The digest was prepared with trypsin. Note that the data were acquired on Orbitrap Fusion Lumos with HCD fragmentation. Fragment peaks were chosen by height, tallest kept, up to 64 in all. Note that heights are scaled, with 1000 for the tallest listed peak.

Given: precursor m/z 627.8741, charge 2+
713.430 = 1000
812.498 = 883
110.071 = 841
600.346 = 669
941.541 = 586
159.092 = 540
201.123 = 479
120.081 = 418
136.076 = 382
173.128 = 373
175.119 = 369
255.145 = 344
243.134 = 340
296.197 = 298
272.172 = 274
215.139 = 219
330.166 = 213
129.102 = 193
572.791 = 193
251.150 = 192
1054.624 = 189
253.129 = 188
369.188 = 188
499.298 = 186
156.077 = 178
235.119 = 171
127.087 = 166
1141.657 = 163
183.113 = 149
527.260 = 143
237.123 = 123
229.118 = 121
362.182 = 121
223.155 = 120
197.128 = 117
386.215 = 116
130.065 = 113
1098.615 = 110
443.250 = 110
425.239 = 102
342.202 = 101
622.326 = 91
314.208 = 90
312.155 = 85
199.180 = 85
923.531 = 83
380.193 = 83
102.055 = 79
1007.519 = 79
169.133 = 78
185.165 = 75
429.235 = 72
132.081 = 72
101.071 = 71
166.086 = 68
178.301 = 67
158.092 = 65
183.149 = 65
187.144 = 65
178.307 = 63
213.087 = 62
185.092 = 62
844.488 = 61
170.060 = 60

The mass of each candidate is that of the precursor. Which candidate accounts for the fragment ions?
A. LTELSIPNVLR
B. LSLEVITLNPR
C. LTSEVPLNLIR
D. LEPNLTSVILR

LSLEVITLNPR, listed as B.

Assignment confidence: 99%
Identified fragments: immonium E (102.055) | y1-NH3 (158.092) | a2 (173.128) | y1 (175.119) | b2-H2O (183.113) | int IT-CO (187.144) | int IT-H2O (197.128) | b2 (201.123) | int IT (215.139) | int EV (229.118) | int LE (243.134) | y2-NH3 (255.145) | y2 (272.172) | b3-H2O (296.197) | int SLE-H2O (312.155) | b3 (314.208) | int SLE (330.166) | int LEV (342.202) | y3-NH3 (369.188) | y3 (386.215) | b4-H2O (425.239) | int SLEV (429.235) | b4 (443.250) | y4 (499.298) | y5 (600.346) | y6 (713.430) | y7 (812.498) | y8-H2O (923.531) | y8 (941.541) | y9 (1054.624) | y10 (1141.657)